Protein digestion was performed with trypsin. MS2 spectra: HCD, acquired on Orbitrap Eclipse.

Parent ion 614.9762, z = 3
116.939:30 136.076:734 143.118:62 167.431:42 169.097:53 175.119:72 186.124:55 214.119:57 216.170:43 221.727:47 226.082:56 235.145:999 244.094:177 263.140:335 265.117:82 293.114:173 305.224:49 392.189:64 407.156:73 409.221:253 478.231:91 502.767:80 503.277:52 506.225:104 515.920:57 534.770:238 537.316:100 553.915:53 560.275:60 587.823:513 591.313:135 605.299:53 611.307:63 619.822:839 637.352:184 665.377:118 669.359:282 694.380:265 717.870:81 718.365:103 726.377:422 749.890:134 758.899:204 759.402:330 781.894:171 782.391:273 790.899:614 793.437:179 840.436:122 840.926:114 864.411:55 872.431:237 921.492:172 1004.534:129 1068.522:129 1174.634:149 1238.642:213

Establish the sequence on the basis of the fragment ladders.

The precursor ion (m/z 614.9762, charge 3+) has a neutral mass of 1841.907 Da.

y-ion ladder, read starting at the C-terminus, from H2O plus a proton (19.018):
y1 175.119: +156.101 = R
y3 409.221: +234.102 = tentatively A + Y, or F + S, or H + P, order unknown
y4 537.316: +128.095 = K
y5 665.377: +128.061 = Q
y6 793.437: +128.060 = Q
y7 921.492: +128.055 = Q
y8 1068.522: +147.030 = M(+15.99)
y10 1238.642: +170.120 = tentatively A + V, or G + L/I, order unknown
End of the y ladder to MH+: 604.27 = a gap, left open

The b series goes from the N-terminus, and its starting value is a proton (1.007):
b2 263.140: +262.133 = tentatively V + Y, order unknown
b3 392.189: +129.049 = E
b4 506.225: +114.036 = N
b5 605.299: +99.074 = V

Combined: [262.133]ENV[170.120]M(+15.99)QQQK[234.102]R. These steps give only the mass of each gap.

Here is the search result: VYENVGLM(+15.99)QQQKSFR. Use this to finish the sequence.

262.133 Da is VY, whose residues add up to 262.132.
170.120 Da is GL, whose residues add up to 170.106.
234.102 Da is SF, whose residues add up to 234.100.
Its calculated mass is 1841.909 Da, and the precursor gives 1841.907.

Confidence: very strong, 99%
Identified fragments: 175.119 -> y1 +R, 409.221 -> y3 +SF, 537.316 -> y4 +K, 665.377 -> y5 +Q, 793.437 -> y6 +Q, 921.492 -> y7 +Q, 1068.522 -> y8 +M(+15.99), 534.770 -> y8 2+, 591.313 -> y9 2+ +L, 1238.642 -> y10 +G, 619.822 -> y10 2+, 669.359 -> y11 2+ +V, 726.377 -> y12 2+ +N, 790.899 -> y13 2+ +E, 872.431 -> y14 2+ +Y, 263.140 -> b2 +VY, 392.189 -> b3 +E, 506.225 -> b4 +N, 605.299 -> b5 +V, 717.870 -> b12 2+, 1004.534 -> y8-CH4SO, 502.767 -> y8-CH4SO 2+, 1174.634 -> y10-CH4SO, 587.823 -> y10-CH4SO 2+, 611.307 -> y10-NH3 2+, 694.380 -> y12-CH4SO 2+, 758.899 -> y13-CH4SO 2+, 781.894 -> y13-H2O 2+, 782.391 -> y13-NH3 2+, 840.436 -> y14-CH4SO 2+, 235.145 -> a2, 478.231 -> a4, 186.124 -> internal NV-CO, 214.119 -> internal NV, 226.082 -> internal EN-H2O, 244.094 -> internal EN, 265.117 -> internal YE-CO, 293.114 -> internal YE, 407.156 -> internal YEN, 136.076 -> imm(Y), 718.365 -> b12 2+ iso1, 759.402 -> y13-CH4SO 2+ iso1